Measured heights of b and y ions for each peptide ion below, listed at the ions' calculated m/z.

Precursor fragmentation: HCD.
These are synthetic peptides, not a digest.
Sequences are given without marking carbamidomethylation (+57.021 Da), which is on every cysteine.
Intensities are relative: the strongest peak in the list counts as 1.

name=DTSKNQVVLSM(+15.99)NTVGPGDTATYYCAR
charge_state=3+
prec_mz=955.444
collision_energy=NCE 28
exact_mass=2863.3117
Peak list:
175.119[0.08] <y1>
246.156[0.07] <y2>
406.187[0.14] <y3>
546.252[0.06] <b5>
569.250[0.22] <y4>
637.777[0.22] <y11^2>
666.288[0.24] <y12^2>
674.310[0.12] <b6>
717.848[0.10] <b13^2>
732.313[0.21] <y5>
773.379[0.22] <b7>
833.361[0.32] <y6>
872.447[0.29] <b8>
904.398[0.18] <y7>
985.531[0.31] <b9>
1005.446[0.32] <y8>
1120.473[0.10] <y9>
1177.494[0.08] <y10>
1219.599[0.06] <b11>
1274.547[0.44] <y11>
1331.568[1.00] <y12>
1430.637[0.19] <y13>
1531.685[0.06] <y14>
//

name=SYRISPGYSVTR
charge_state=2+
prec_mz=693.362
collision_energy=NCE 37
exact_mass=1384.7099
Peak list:
175.119[0.94] <y1>
251.103[0.50] <b2>
276.167[0.11] <y2>
407.204[0.50] <b3>
462.267[0.11] <y4>
506.248[0.06] <b9^2>
520.288[0.06] <b4>
568.315[0.11] <y10^2>
607.320[0.22] <b5>
625.330[0.06] <y5>
649.846[0.06] <y11^2>
682.352[0.11] <y6>
761.394[0.33] <b7>
779.405[1.00] <y7>
866.437[1.00] <y8>
924.457[0.22] <b8>
979.521[0.78] <y9>
1011.489[0.33] <b9>
1110.558[0.17] <b10>
1211.605[0.11] <b11>
//

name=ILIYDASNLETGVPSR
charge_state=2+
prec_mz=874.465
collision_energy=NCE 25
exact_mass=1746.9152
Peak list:
175.119[0.02] <y1>
227.175[0.53] <b2>
262.151[0.02] <y2>
340.259[0.19] <b3>
359.204[1.00] <y3>
458.272[0.05] <y4>
503.323[0.03] <b4>
515.294[0.13] <y5>
616.341[0.19] <y6>
618.350[0.05] <b5>
689.387[0.04] <b6>
704.839[0.05] <y13^2>
745.384[0.19] <y7>
761.381[0.06] <y14^2>
776.419[0.02] <b7>
858.468[0.11] <y8>
890.462[0.04] <b8>
972.511[0.13] <y9>
1003.546[0.08] <b9>
1059.543[0.28] <y10>
1130.580[0.22] <y11>
1132.589[0.04] <b10>
1233.636[0.02] <b11>
1245.607[0.35] <y12>
1290.658[0.03] <b12>
1389.726[0.09] <b13>
1408.670[0.49] <y13>
1521.754[0.18] <y14>
//

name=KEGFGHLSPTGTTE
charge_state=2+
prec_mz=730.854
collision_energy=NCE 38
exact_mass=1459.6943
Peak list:
148.060[0.52] <y1>
249.108[1.00] <y2>
258.145[0.12] <b2>
315.166[0.06] <b3>
350.156[0.04] <y3>
385.203[0.11] <b7^2>
428.719[0.25] <b8^2>
462.235[0.04] <b4>
477.246[0.08] <b9^2>
508.225[0.03] <y5>
519.256[0.10] <b5>
527.769[0.06] <b10^2>
556.280[0.06] <b11^2>
605.278[0.28] <y6>
606.804[0.03] <b12^2>
656.315[0.41] <b6>
657.328[0.09] <b13^2>
692.310[0.12] <y7>
769.399[0.39] <b7>
856.431[0.54] <b8>
953.484[0.03] <b9>
999.474[0.02] <y10>
1054.532[0.06] <b10>
1111.553[0.08] <b11>
1203.564[0.02] <y12>
1212.601[0.06] <b12>
//

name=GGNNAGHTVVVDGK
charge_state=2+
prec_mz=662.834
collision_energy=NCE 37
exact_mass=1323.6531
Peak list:
115.050[0.05] <b2>
147.113[0.18] <y1>
204.134[1.00] <y2>
229.093[0.13] <b3>
319.161[0.55] <y3>
343.136[0.07] <b4>
414.173[0.09] <b5>
418.230[0.30] <y4>
427.740[0.04] <y8^2>
491.769[0.03] <y10^2>
517.298[0.24] <y5>
548.791[0.04] <y11^2>
608.254[0.15] <b7>
616.366[0.11] <y6>
709.301[0.17] <b8>
717.414[0.20] <y7>
808.370[0.18] <b9>
854.473[0.08] <y8>
907.438[0.21] <b10>
911.495[0.21] <y9>
982.532[0.07] <y10>
1006.506[0.06] <b11>
1096.575[0.03] <y11>
1121.533[0.08] <b12>
//

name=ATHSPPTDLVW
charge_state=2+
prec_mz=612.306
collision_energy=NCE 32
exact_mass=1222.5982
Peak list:
173.092[0.02] <b2>
205.097[0.72] <y1>
296.148[0.04] <b6^2>
304.166[0.23] <y2>
310.151[0.06] <b3>
346.672[0.02] <b7^2>
397.183[0.24] <b4>
404.185[0.42] <b8^2>
460.727[0.13] <b9^2>
494.236[0.04] <b5>
510.261[0.02] <b10^2>
692.336[0.07] <b7>
807.363[1.00] <b8>
920.447[0.90] <b9>
1019.516[0.31] <b10>
//

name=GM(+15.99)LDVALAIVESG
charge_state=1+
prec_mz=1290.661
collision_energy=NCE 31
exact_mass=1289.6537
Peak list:
205.064[0.18] <b2>
318.148[0.12] <b3>
433.175[0.36] <b4>
532.244[0.28] <b5>
603.281[0.49] <b6>
716.365[0.50] <b7>
787.402[1.00] <b8>
900.486[0.36] <b9>
999.554[0.10] <b10>
//

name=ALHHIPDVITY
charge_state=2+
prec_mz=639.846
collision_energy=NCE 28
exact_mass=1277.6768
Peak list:
182.081[0.31] <y1>
283.129[1.00] <y2>
322.187[0.07] <b3>
392.709[0.26] <b7^2>
396.213[0.04] <y3>
442.243[0.59] <b8^2>
459.246[0.20] <b4>
498.785[0.28] <b9^2>
549.309[0.38] <b10^2>
572.330[0.82] <b5>
707.361[0.04] <y6>
784.410[0.15] <b7>
883.478[0.73] <b8>
996.562[0.59] <b9>
1097.610[0.04] <b10>
//

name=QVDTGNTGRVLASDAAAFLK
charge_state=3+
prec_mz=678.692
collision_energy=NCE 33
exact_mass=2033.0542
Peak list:
147.113[0.53] <y1>
228.134[0.17] <b2>
260.197[0.54] <y2>
343.161[0.02] <b3>
407.265[0.35] <y3>
478.302[0.16] <y4>
549.340[0.13] <y5>
620.377[0.24] <y6>
659.878[0.17] <y13^2>
707.850[0.02] <b14^2>
710.401[0.22] <y14^2>
735.404[0.15] <y7>
767.423[0.23] <y15^2>
795.934[0.73] <y16^2>
822.436[0.27] <y8>
846.457[0.46] <y17^2>
893.473[0.33] <y9>
903.971[1.00] <y18^2>
953.505[0.11] <y19^2>
1006.557[0.08] <y10>
1105.625[0.03] <y11>
//

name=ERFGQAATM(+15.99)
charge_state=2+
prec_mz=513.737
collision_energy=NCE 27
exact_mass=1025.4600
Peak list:
166.053[0.93] <y1>
267.101[1.00] <y2>
286.151[0.07] <b2>
338.138[0.14] <y3>
345.172[0.04] <b6^2>
380.690[0.04] <b7^2>
409.175[0.07] <y4>
431.214[0.06] <b8^2>
433.219[0.02] <b3>
490.241[0.03] <b4>
618.299[0.19] <b5>
689.337[0.34] <b6>
741.324[0.03] <y7>
760.374[0.89] <b7>
861.421[0.53] <b8>
//

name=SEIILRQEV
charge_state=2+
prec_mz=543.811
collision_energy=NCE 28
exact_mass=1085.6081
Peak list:
118.086[0.07] <y1>
217.082[0.90] <b2>
330.166[0.46] <b3>
375.187[0.01] <y3>
379.232[0.02] <y6^2>
435.774[0.06] <y7^2>
443.250[0.12] <b4>
485.272[0.03] <b8^2>
531.289[0.31] <y4>
556.334[0.02] <b5>
644.373[0.86] <y5>
712.435[0.11] <b6>
757.457[1.00] <y6>
840.494[0.10] <b7>
870.541[0.68] <y7>
969.536[0.06] <b8>
//

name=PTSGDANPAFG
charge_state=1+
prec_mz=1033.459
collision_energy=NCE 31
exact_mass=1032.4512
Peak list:
199.108[0.14] <b2>
223.108[0.11] <y2>
343.161[0.08] <b4>
391.198[0.71] <y4>
458.188[0.45] <b5>
505.241[0.09] <y5>
529.225[0.48] <b6>
643.268[1.00] <b7>
740.321[0.11] <b8>
811.358[0.26] <b9>
958.427[0.18] <b10>
//

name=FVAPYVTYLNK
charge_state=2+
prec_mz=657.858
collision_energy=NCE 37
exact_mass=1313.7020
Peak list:
147.113[0.09] <y1>
247.144[1.00] <b2>
261.156[0.37] <y2>
318.181[0.08] <b3>
374.240[0.21] <y3>
499.271[0.13] <y8^2>
537.303[0.18] <y4>
578.297[0.03] <b5>
638.351[0.29] <y5>
737.419[0.25] <y6>
900.483[0.16] <y7>
997.535[0.12] <y8>
1068.572[0.06] <y9>
//

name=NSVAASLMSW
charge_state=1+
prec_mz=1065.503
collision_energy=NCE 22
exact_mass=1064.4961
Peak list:
301.151[0.09] <b3>
372.188[0.13] <b4>
443.225[0.16] <b5>
530.257[0.33] <b6>
623.286[0.23] <y5>
643.341[0.61] <b7>
694.323[0.16] <y6>
765.360[0.35] <y7>
774.381[1.00] <b8>
861.413[0.84] <b9>
//